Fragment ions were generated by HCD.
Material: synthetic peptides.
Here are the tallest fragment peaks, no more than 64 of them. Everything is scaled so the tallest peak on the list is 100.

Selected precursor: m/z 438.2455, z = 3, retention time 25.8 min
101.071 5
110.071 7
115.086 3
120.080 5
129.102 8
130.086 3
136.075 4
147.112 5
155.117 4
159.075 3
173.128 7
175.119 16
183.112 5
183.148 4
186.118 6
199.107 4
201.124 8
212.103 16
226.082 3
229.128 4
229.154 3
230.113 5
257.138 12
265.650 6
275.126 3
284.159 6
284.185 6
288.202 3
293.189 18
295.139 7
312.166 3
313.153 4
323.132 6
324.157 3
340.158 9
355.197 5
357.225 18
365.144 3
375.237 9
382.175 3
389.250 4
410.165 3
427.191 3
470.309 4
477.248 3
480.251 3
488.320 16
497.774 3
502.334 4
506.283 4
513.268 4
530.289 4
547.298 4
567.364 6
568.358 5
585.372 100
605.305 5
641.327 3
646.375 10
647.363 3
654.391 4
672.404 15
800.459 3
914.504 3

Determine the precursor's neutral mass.
Multiplying (m/z − 1.00728) by 3 gives a neutral mass of 1311.715 Da.

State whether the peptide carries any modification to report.
The answer is no.

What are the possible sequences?
LSTPNQSPLSIR - confident, 99%

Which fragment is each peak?
y5+ at 585.372; y5++ at 293.189; y3-H2O+ at 357.225; y1+ at 175.119; PN internal at 212.103; y4+ at 488.320; y6+ at 672.404; y3+ at 375.237; b2+ at 201.124; a2+ at 173.128; TPN-H2O internal at 295.139; b3-H2O+ at 284.159; y5-H2O+ at 567.364; y5-H2O++ at 284.185; b2-H2O+ at 183.112; imm. Q at 101.071; y9++ at 506.283; y4-H2O+ at 470.309; TP internal at 199.107; b5+ at 513.268; y6-H2O+ at 654.391; TPN internal at 313.153; y2+ at 288.202; y8+ at 914.504; PNQS internal at 427.191; y7+ at 800.459; b6+ at 641.327; y9-NH3++ at 497.774

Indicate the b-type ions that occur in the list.
b2, b5 and b6.

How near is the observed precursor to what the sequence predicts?
The calculated m/z is 438.2455, so the error is 0.0 ppm.

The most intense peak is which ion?
m/z 585.372 represents y5+, namely the last 5 residues (PLSIR), charge 1+.

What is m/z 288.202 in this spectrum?
The signal at m/z 288.202 corresponds to y2+, namely the last 2 residues (IR), charge 1+.